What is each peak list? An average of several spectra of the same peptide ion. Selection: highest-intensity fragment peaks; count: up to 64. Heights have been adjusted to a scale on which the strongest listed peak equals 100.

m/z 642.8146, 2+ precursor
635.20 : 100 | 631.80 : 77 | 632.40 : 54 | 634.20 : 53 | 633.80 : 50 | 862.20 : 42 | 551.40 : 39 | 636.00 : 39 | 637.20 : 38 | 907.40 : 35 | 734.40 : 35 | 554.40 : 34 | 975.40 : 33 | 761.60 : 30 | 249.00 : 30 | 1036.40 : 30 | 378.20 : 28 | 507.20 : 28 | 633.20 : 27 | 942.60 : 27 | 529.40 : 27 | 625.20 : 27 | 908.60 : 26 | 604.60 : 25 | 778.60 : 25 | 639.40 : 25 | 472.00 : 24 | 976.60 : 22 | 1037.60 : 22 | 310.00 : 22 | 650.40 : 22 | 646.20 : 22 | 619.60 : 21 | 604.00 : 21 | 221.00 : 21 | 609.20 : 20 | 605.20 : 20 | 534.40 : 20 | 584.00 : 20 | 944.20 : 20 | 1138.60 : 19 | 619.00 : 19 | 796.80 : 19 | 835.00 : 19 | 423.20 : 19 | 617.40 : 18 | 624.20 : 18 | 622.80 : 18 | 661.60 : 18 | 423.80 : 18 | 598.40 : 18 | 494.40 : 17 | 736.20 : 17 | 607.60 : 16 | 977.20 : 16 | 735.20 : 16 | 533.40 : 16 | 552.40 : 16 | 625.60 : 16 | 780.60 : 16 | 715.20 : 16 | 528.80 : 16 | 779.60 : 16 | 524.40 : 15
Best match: Q[Gln->pyro-Glu]HEEQVQIYK (prob. 99%)
Modified residues: cyclisation to pyroglutamate on Q1
Formula: C57H85N15O19
Bonds covered: 8 of 9
Assigned peaks:
635.20 : 100 (b5) | 631.80 : 77 (unassigned) | 632.40 : 54 (unassigned) | 634.20 : 53 (parent-H2O++) | 633.80 : 50 (unassigned) | 862.20 : 42 (b7) | 551.40 : 39 (y4) | 636.00 : 39 (unassigned) | 637.20 : 38 (unassigned) | 907.40 : 35 (y7) | 734.40 : 35 (b6) | 554.40 : 34 (unassigned) | 975.40 : 33 (b8) | 761.60 : 30 (unassigned) | 249.00 : 30 (b2) | 1036.40 : 30 (y8) | 378.20 : 28 (b3) | 507.20 : 28 (b4) | 633.20 : 27 (unassigned) | 942.60 : 27 (unassigned) | 529.40 : 27 (unassigned) | 625.20 : 27 (unassigned) | 908.60 : 26 (y7 iso1) | 604.60 : 25 (unassigned) | 778.60 : 25 (y6) | 639.40 : 25 (unassigned) | 472.00 : 24 (unassigned) | 976.60 : 22 (b8 iso1) | 1037.60 : 22 (y8 iso1) | 310.00 : 22 (y2) | 650.40 : 22 (y5) | 646.20 : 22 (unassigned) | 619.60 : 21 (unassigned) | 604.00 : 21 (unassigned) | 221.00 : 21 (a2) | 609.20 : 20 (unassigned) | 605.20 : 20 (unassigned) | 534.40 : 20 (unassigned) | 584.00 : 20 (unassigned) | 944.20 : 20 (unassigned) | 1138.60 : 19 (b9) | 619.00 : 19 (unassigned) | 796.80 : 19 (unassigned) | 835.00 : 19 (unassigned) | 423.20 : 19 (y3) | 617.40 : 18 (unassigned) | 624.20 : 18 (unassigned) | 622.80 : 18 (unassigned) | 661.60 : 18 (unassigned) | 423.80 : 18 (unassigned) | 598.40 : 18 (unassigned) | 494.40 : 17 (unassigned) | 736.20 : 17 (unassigned) | 607.60 : 16 (unassigned) | 977.20 : 16 (unassigned) | 735.20 : 16 (unassigned) | 533.40 : 16 (unassigned) | 552.40 : 16 (y4 iso1) | 625.60 : 16 (unassigned) | 780.60 : 16 (unassigned) | 715.20 : 16 (unassigned) | 528.80 : 16 (unassigned) | 779.60 : 16 (y6 iso1) | 524.40 : 15 (unassigned)

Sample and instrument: The specimen is from Danio rerio. Tandem mass spectra were obtained by CID. Expect fragment mass errors of up to 0.5 m/z.